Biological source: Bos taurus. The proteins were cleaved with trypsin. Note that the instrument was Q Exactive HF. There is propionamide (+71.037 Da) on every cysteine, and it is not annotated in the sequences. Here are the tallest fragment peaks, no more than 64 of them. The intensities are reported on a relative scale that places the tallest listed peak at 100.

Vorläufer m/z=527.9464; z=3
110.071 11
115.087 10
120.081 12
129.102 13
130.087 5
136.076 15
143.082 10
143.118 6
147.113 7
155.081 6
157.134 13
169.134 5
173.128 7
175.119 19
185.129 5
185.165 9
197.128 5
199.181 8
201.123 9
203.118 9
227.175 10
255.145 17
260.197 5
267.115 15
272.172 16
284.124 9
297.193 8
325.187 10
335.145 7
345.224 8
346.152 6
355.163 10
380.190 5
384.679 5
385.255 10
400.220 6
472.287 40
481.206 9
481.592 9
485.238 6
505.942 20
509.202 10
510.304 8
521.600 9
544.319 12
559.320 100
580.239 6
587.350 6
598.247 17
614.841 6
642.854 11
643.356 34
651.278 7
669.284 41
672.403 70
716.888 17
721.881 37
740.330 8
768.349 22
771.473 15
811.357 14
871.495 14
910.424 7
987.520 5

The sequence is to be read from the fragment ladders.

A precursor at m/z 527.9464 with charge 3+ means a neutral mass of 1580.817 Da.

The y series goes from the C-terminus, and its starting value is water plus a proton (19.018):
y1 175.119: +156.101 = R
y2 272.172: +97.053 = P
y3 385.255: +113.083 = L/I
y4 472.287: +87.032 = S
y5 559.320: +87.033 = S
y6 672.403: +113.083 = L/I
y7 771.473: +99.070 = V
From the final y ion to the whole peptide (MH+): 810.35 = a gap (residues unknown)

b ions, from the N-terminus, starting at a proton (1.007):
b2 143.082: +142.075 = possibly A + A
b? 669.284: +526.202 = a gap (residues unknown)
b? 811.357: +142.073 = possibly A + A
b? 910.424: +99.067 = V

Result: [142.075 Da][526.202 Da][142.073 Da]VLSSLPR, incomplete where a mass is shown. L stands for leucine or isoleucine, which have the same mass.

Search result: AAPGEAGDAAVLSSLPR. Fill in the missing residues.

Gap 142.075 -> AA (142.074)
Gap 526.202 -> PGEAGD (526.202)
Gap 142.073 -> AA (142.074)
The peptide's calculated mass is 1580.816 Da.

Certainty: confident, 99%
Annotated peaks:
ion	m/z
a2	115.087
b2	143.082
internal PG	155.081
internal LS-CO	173.128
y1	175.119
internal LS	201.123
y2-NH3	255.145
y2	272.172
internal PGE	284.124
internal APGE	355.163
y3	385.255
y4	472.287
y5	559.320
b8-H2O	651.278
b8	669.284
y6	672.403
y7	771.473
b10	811.357
b11	910.424